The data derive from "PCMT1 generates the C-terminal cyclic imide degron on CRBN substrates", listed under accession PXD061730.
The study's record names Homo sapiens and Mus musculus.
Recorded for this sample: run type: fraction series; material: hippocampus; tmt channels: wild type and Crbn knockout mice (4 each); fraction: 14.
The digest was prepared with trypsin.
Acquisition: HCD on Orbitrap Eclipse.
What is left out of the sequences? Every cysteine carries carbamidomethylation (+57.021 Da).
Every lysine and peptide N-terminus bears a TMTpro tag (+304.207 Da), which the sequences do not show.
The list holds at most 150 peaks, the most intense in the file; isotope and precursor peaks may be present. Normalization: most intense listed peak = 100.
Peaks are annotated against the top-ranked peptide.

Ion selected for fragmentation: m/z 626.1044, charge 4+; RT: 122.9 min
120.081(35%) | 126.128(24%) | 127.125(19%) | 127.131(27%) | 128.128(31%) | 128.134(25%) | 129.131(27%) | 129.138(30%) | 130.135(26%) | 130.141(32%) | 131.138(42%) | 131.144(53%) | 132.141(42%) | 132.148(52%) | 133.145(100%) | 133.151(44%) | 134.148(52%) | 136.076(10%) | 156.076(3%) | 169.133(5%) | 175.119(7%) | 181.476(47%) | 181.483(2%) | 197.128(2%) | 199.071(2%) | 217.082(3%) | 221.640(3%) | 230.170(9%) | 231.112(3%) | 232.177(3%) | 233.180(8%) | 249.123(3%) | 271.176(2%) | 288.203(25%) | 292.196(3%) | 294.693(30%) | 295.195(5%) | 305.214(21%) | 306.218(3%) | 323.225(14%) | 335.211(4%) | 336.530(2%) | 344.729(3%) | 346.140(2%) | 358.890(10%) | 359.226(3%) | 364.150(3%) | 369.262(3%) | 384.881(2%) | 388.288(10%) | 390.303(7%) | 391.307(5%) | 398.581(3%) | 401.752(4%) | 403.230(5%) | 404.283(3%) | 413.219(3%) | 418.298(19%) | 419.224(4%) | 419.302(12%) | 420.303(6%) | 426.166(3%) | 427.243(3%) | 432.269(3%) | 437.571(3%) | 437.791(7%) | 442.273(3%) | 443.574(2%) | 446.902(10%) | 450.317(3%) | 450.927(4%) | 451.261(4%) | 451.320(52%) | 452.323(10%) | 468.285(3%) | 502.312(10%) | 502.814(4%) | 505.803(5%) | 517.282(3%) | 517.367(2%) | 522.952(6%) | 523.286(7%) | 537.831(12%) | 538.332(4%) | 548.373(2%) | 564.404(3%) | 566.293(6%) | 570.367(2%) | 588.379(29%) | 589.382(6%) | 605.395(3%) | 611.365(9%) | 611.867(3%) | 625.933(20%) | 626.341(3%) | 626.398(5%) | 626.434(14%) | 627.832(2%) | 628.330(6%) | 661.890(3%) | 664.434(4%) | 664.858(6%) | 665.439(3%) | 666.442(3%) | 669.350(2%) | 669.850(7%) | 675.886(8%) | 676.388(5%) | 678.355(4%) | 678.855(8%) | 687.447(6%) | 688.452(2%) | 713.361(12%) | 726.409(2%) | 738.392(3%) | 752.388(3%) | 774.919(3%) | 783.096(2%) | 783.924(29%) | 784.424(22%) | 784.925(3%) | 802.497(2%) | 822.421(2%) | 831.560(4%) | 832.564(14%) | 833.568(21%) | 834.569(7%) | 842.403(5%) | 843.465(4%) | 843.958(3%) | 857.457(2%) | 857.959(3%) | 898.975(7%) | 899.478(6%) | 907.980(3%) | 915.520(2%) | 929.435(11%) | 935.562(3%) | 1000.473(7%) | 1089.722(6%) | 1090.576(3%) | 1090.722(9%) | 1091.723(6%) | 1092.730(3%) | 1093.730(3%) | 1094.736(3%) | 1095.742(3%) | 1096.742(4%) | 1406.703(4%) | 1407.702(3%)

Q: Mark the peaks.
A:
* 120.081 = imm(F)
* 126.128 = reporter ion
* 127.125 = reporter ion
* 127.131 = reporter ion
* 128.128 = reporter ion
* 128.134 = reporter ion
* 129.131 = reporter ion
* 129.138 = reporter ion
* 130.135 = reporter ion
* 130.141 = reporter ion
* 131.138 = reporter ion
* 131.144 = reporter ion
* 132.141 = reporter ion
* 132.148 = reporter ion
* 133.145 = reporter ion
* 133.151 = reporter ion
* 134.148 = reporter ion
* 292.196 = b2+++
* 294.693 = y2++
* 295.195 = y2++ 13C
* 305.214 = intact tag
* 306.218 = intact tag 13C
* 335.211 = b3+++
* 346.140 = int(TDF-H2O)
* 358.890 = b4+++
* 359.226 = b4+++ 13C
* 364.150 = int(TDF)
* 369.262 = b1++
* 437.791 = b2++
* 450.927 = b6+++
* 451.261 = b6+++ 13C
* 451.320 = y1
* 452.323 = y1 13C
* 468.285 = y5++
* 502.312 = b3++
* 502.814 = b3++ 13C
* 517.282 = y6-NH3++
* 522.952 = b8+++
* 523.286 = b8+++ 13C
* 537.831 = b4++
* 538.332 = b4++ 13C
* 570.367 = y2-H2O
* 588.379 = y2
* 589.382 = y2 13C
* 611.365 = b5++
* 611.867 = b5++ 13C
* 675.886 = b6++
* 676.388 = b6++ 13C
* 687.447 = y3
* 688.452 = y3 13C
* 726.409 = b7++
* 774.919 = b8-H2O++
* 783.924 = b8++
* 784.424 = b8++ 13C
* 784.925 = b8++ 13C2
* 857.457 = b9++
* 857.959 = b9++ 13C
* 898.975 = b10-H2O++
* 899.478 = b10-H2O++ 13C
* 907.980 = b10++
* 935.562 = y5

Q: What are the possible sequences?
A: KHEAFETDFTVHK [high]

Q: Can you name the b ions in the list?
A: b1, b2, b3, b4, b5, b6, b7, b8, b9 and b10.